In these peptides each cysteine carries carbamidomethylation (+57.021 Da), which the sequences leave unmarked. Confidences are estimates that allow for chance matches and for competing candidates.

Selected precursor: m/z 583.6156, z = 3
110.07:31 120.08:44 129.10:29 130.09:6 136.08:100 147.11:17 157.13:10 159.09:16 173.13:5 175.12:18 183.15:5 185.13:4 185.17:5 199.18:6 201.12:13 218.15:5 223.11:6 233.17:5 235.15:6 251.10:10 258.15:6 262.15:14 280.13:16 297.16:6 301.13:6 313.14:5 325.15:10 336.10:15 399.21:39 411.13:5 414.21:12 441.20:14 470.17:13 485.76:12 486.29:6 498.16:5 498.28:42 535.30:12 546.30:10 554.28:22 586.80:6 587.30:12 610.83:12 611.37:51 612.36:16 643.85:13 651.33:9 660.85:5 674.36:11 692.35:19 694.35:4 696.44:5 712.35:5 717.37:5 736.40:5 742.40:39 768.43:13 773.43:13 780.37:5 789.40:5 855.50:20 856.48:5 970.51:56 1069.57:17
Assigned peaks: 175.12 = y1 +R | 262.15 = y2 +S | 399.21 = y3 +H | 498.28 = y4 +V | 611.37 = y5 +L | 742.40 = y6 +M | 855.50 = y7 +L | 970.51 = y8 +D | 485.76 = y8 2+ | 1069.57 = y9 +V | 535.30 = y9 2+ | 651.33 = y11-H2O 2+ | 223.11 = internal-SY-CO | 251.10 = internal-SY | 411.13 = internal-CSY | 110.07 = immonium H | 136.08 = immonium Y
Interpretation: [+42.0106]-NICSYVDLMLVHSR
P(correct): 90%
Mods: acetylation on the N-terminus
Error: -7.8 ppm
Intensity explained: 50%
Bonds covered: 9 of 13
Protein: N-acetyllactosaminide beta-1,3-N-acetylglucosaminyltransferase 2 (B3GNT2, Q9NY97)
Species: Homo sapiens
Observed mass: 1747.825 Da
Stretches of unproven order: N1-Y5

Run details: The analysed material came from Homo sapiens. MS2 fragmentation method: HCD.